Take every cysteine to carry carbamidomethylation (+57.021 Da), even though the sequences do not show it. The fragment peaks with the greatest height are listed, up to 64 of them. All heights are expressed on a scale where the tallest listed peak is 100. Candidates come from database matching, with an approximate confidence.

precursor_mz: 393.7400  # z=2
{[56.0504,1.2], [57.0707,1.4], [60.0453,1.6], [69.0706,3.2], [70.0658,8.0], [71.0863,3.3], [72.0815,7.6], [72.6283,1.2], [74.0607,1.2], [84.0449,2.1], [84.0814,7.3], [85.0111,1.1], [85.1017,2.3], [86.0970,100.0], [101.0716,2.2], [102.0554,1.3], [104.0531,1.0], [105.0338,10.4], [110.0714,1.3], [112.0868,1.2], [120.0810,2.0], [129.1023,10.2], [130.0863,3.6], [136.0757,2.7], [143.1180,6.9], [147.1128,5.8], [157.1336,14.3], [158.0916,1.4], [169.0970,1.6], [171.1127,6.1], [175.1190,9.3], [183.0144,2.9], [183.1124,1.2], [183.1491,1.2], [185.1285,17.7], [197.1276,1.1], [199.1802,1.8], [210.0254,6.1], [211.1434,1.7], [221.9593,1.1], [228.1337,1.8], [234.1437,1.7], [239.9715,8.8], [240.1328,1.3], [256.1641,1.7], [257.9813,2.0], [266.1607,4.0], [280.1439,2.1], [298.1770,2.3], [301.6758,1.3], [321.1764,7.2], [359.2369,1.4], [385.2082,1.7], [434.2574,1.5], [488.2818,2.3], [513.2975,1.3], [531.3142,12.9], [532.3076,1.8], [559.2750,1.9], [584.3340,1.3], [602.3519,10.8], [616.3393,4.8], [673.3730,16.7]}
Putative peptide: IAAPLSSK
Confidence: 0.99
PTMs: none
Molecular formula: C35H63N9O11
Theoretical neutral mass: 785.4647 Da
Precursor mass error: +0.9 ppm
Share of listed intensity explained: 63%
Precursor neutral mass: 785.465 Da
Fragment assignments: 60.0453 (imm(S)) | 70.0658 (imm(P)) | 84.0814 (imm(K-NH3)) | 86.0970 (imm(L/I)) | 129.1023 (y1-H2O) | 130.0863 (y1-NH3) | 147.1128 (y1) | 157.1336 (a2) | 169.0970 (internal AP) | 183.1491 (internal PL-CO) | 185.1285 (b2) | 211.1434 (internal PL) | 234.1437 (y2) | 240.1328 (internal AAP) | 256.1641 (b3) | 266.1607 (y5++) | 298.1770 (internal PLS) | 301.6758 (y6++) | 321.1764 (y3) | 385.2082 (internal PLSS) | 434.2574 (y4) | 513.2975 (y5-H2O) | 531.3142 (y5) | 584.3340 (y6-H2O) | 602.3519 (y6)

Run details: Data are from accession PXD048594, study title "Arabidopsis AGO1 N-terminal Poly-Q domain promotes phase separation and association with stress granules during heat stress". Source species: Arabidopsis thaliana. Sample details: material: seedlings, GFP immunoprecipitate. The sample was digested using trypsin. Acquisition instrument: Q Exactive Plus.